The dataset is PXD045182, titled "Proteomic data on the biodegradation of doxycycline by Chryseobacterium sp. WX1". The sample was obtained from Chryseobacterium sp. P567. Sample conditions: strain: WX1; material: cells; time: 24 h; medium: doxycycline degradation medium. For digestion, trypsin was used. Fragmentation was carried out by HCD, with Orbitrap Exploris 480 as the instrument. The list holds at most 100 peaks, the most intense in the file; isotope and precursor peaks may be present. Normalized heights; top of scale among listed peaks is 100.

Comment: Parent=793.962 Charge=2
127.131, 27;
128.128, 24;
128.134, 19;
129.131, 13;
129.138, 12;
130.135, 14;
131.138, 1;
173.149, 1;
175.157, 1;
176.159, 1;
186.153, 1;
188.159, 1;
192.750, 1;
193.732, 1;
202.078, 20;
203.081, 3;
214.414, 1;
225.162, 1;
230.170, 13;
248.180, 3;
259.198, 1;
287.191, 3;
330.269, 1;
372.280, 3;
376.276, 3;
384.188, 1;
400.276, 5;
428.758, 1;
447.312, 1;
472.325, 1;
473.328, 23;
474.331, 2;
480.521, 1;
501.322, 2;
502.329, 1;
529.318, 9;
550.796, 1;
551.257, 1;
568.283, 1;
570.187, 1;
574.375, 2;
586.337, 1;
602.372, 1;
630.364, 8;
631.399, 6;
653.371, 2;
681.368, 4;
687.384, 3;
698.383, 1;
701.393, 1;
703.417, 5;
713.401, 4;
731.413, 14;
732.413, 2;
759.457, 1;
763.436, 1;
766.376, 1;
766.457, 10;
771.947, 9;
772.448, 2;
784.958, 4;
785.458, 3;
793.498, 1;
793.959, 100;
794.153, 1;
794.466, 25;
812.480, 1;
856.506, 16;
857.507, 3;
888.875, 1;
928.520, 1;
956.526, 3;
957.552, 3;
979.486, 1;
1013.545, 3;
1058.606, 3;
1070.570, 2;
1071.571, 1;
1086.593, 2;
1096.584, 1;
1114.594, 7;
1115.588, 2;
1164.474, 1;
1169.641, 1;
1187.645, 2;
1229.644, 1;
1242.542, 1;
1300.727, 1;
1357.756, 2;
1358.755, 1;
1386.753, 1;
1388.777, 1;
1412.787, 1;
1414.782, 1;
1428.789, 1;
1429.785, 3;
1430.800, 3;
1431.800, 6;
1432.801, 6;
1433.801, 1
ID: [TMT6plex]-GLETTPQGTPK[TMT6plex] 99%
PTMs: a TMT 6/10/11-plex tag on the N-terminus and a TMT 6/10/11-plex tag on K11
Formula: C64[13C]8H121N15[15N]2O22
Theoretical neutral mass: 1585.9081 Da
Share of listed intensity explained: 79%
Backbone bonds with an ion: 10 of 10
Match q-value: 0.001
Annotated peaks: 376.28 = y1, 473.33 = y2, 574.38 = y3, 631.40 = y4, 759.46 = y5, 856.51 = y6, 428.76 = y6++, 957.55 = y7, 1058.61 = y8, 1187.65 = y9, 1300.73 = y10, 287.19 = b1, 400.28 = b2, 529.32 = b3, 630.36 = b4, 731.41 = b5, 956.53 = b7, 1013.55 = b8, 1114.59 = b9, 1169.64 = y9-H2O, 713.40 = b5-H2O, 1096.58 = b9-H2O, 259.20 = a1, 372.28 = a2, 501.32 = a3, 602.37 = a4, 703.42 = a5, 1086.59 = a9, 784.96 = prec-H2O++, 793.96 = prec++, 384.19 = internal TPQG, 230.17 = cleaved tag, 127.13 = tag reporter, 128.13 = tag reporter, 128.13 = tag reporter, 129.13 = tag reporter, 129.14 = tag reporter, 130.14 = tag reporter, 131.14 = tag reporter, 474.33 = y2 isotope, 502.33 = a3 isotope, 732.41 = b5 isotope, 785.46 = prec-H2O++ isotope, 794.47 = prec++ isotope, 857.51 = y6 isotope, 1115.59 = b9 isotope